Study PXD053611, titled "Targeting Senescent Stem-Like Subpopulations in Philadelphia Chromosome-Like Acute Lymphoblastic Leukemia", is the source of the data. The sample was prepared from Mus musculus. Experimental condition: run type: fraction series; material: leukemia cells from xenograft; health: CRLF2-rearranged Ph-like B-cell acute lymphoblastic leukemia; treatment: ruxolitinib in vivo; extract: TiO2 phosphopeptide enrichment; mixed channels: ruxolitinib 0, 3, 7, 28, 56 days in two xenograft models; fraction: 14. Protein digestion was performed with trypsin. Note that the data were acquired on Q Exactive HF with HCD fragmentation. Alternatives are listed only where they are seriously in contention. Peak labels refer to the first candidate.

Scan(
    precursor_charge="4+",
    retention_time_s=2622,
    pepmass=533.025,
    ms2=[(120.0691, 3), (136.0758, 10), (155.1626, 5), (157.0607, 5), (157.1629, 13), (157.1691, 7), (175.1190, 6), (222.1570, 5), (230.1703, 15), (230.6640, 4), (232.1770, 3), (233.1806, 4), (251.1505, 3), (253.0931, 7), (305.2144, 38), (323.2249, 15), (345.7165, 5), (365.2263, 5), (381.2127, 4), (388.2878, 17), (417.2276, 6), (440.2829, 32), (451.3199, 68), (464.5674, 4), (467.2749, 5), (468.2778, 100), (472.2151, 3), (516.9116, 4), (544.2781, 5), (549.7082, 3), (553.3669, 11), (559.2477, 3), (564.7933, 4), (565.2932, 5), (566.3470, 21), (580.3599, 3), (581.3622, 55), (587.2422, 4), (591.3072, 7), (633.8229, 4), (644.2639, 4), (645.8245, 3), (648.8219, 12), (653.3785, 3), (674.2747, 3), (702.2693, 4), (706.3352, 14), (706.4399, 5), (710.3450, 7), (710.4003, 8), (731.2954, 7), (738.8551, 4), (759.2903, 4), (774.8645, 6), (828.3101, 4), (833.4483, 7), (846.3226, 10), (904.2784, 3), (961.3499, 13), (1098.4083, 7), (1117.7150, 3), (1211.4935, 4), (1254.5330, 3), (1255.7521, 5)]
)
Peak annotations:
451.32: y1
566.35: y2
653.38: y3
710.40: y4
591.31: y8 2+
648.82: y9 2+
706.34: y10 2+
774.86: y11 2+
516.91: y11 3+
468.28: b1
581.36: b2
833.45: b4
417.23: b4 2+
645.82: b8 2+
710.35: b9 2+
738.86: b10 2+
544.28: b6-NH3 2+
440.28: a1
553.37: a2
251.15: internal LH
253.09: internal HD
472.22: internal REGE
136.08: imm(Y)
305.21: whole tag
Candidates:
* [+304.2071]-YLHDDREGEGSDK[+304.2071] (confidence 0.99)
Elemental formula: C78[13C]14H143N21[15N]4O32 | Calculated mass: 2128.0682 Da | Intensity explained: 65% | Bond coverage: 10 of 12 | Source protein: Thyroid hormone receptor-associated protein 3 (Thrap3, Q569Z6) | Position in protein: 877-889 | Taxon: Mus musculus